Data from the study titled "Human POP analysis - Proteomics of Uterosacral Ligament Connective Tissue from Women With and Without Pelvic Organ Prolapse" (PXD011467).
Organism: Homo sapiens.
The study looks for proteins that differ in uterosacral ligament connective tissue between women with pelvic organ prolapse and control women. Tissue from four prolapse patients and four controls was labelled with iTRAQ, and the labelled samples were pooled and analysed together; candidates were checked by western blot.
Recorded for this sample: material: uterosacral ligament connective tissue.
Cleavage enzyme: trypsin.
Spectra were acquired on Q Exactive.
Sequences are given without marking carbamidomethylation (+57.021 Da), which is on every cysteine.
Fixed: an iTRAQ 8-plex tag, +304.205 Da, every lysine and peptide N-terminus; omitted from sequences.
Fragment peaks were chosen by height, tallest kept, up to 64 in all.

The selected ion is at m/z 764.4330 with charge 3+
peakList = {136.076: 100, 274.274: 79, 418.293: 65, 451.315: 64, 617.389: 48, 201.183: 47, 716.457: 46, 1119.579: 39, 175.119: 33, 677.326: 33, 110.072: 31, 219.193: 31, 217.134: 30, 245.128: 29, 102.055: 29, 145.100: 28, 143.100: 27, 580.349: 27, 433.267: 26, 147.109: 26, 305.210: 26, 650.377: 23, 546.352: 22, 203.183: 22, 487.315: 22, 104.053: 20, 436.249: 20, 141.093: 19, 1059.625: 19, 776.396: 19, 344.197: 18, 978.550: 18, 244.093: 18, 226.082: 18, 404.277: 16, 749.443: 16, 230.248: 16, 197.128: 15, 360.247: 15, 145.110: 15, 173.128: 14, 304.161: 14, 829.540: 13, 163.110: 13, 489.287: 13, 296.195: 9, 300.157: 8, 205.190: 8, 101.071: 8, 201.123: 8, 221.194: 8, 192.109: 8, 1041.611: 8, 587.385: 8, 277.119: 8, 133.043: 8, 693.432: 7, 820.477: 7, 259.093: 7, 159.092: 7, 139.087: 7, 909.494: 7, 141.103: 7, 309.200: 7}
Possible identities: {"QLAVLTELPFVVPFEER": "99%"}
Theoretical neutral mass: 2290.2880 Da | Error: -4.7 ppm | Bond coverage: 11 of 16 | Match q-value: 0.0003 | Source protein: Ubiquitin-protein ligase E3C (UBE3C, Q15386)
Annotated peaks:
101.071: imm(Q)
102.055: imm(E)
175.119: y1
296.195: int. VVP
304.161: y2
305.210: cleaved tag
344.197: int. PFV
433.267: b1
546.352: b2
617.389: b3
677.326: y5
716.457: b4
776.396: y6
829.540: b5
1041.611: b7-H2O
1059.625: b7
1119.579: y9